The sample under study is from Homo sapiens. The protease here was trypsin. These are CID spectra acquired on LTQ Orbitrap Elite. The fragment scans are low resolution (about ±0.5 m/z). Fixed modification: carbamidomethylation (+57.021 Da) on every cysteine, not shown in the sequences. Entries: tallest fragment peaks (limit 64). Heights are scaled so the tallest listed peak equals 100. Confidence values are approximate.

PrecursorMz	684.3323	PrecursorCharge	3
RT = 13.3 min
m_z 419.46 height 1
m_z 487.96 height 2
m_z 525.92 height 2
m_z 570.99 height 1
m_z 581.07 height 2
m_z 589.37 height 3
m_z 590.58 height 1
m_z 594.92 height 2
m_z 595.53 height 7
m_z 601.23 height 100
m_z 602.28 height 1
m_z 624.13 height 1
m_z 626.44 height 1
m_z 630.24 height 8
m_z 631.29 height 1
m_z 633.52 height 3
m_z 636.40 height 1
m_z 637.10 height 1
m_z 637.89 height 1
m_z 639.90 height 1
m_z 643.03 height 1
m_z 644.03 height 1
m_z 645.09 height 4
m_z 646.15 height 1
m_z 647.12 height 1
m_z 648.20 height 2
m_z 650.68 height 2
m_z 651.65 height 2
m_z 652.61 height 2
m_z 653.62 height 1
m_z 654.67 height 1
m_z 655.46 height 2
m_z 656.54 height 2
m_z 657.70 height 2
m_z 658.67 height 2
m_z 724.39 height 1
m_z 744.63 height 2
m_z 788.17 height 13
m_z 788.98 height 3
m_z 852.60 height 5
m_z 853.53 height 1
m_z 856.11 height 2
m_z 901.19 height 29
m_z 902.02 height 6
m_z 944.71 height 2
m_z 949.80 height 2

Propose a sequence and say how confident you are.
YSPESQAQSVHHQRPGSR
Reliability: 0.99

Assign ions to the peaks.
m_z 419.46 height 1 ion unknown
m_z 487.96 height 2 ion unknown
m_z 525.92 height 2 ion unknown
m_z 570.99 height 1 ion unknown
m_z 581.07 height 2 ion unknown
m_z 589.37 height 3 ion unknown
m_z 590.58 height 1 ion unknown
m_z 594.92 height 2 ion unknown
m_z 595.53 height 7 ion unknown
m_z 601.23 height 100 ion y16+++
m_z 602.28 height 1 ion unknown
m_z 624.13 height 1 ion unknown
m_z 626.44 height 1 ion unknown
m_z 630.24 height 8 ion y17+++
m_z 631.29 height 1 ion unknown
m_z 633.52 height 3 ion unknown
m_z 636.40 height 1 ion unknown
m_z 637.10 height 1 ion unknown
m_z 637.89 height 1 ion unknown
m_z 639.90 height 1 ion unknown
m_z 643.03 height 1 ion unknown
m_z 644.03 height 1 ion unknown
m_z 645.09 height 4 ion y11++
m_z 646.15 height 1 ion unknown
m_z 647.12 height 1 ion unknown
m_z 648.20 height 2 ion unknown
m_z 650.68 height 2 ion unknown
m_z 651.65 height 2 ion unknown
m_z 652.61 height 2 ion unknown
m_z 653.62 height 1 ion unknown
m_z 654.67 height 1 ion unknown
m_z 655.46 height 2 ion unknown
m_z 656.54 height 2 ion unknown
m_z 657.70 height 2 ion unknown
m_z 658.67 height 2 ion unknown
m_z 724.39 height 1 ion unknown
m_z 744.63 height 2 ion y13++
m_z 788.17 height 13 ion y14++
m_z 788.98 height 3 ion unknown
m_z 852.60 height 5 ion y15++
m_z 853.53 height 1 ion unknown
m_z 856.11 height 2 ion unknown
m_z 901.19 height 29 ion y16++
m_z 902.02 height 6 ion unknown
m_z 944.71 height 2 ion unknown
m_z 949.80 height 2 ion unknown

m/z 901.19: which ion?
m/z 901.19 is assigned as y16++, that is, the last 16 residues (PESQAQSVHHQRPGSR), charge 2+.

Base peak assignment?
The signal at m/z 601.23 is annotated y16+++: the last 16 residues (PESQAQSVHHQRPGSR), charge 3+.